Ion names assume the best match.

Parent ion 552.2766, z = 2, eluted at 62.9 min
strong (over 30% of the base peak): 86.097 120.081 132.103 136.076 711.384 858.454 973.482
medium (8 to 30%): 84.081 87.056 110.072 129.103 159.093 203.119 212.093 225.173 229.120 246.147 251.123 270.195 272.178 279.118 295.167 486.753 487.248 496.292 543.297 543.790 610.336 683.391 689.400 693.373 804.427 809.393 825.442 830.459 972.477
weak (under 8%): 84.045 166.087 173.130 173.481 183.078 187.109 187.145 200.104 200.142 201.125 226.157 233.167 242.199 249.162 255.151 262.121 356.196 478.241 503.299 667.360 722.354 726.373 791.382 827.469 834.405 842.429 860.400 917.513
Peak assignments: y1 (132.103), y2 (295.167), y6 (726.373), y7 (825.442), b2 (279.118), b6 (722.354), b7 (809.393), b7-H2O (791.382), a2 (251.123), imm K-NH3 (84.081), imm L/I (86.097), imm F (120.081), imm Y (136.076)
Candidates, best first:
* FMVKDTSYL: confident
Modifications: none | Calculated monoisotopic mass: 1102.5369 Da | Neutral mass: 1102.539 Da | Order not shown by the fragments: F1-M2, K4-T6
Likely also present: RLPENTFNI/2 at m/z 552.30, with y2 (246.147), b2 (270.195), b4 (496.292), b5 (610.336), b6 (711.384), y7 (834.405), b7 (858.454)

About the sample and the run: The sample originates from Homo sapiens. Conditions of this sample: run type: fraction series; strain: SK-N-MC expressing HLA-A*02:01; material: cells; health: Ewing sarcoma; treatment: interferon gamma; dose: 100 IU/mL; time: 24 h; extract: HLA class I peptides (bb7.2 immunoprecipitation); fraction: 1. Take into account that no protease digestion was applied to these peptides. Run on Orbitrap Fusion, fragmented with HCD.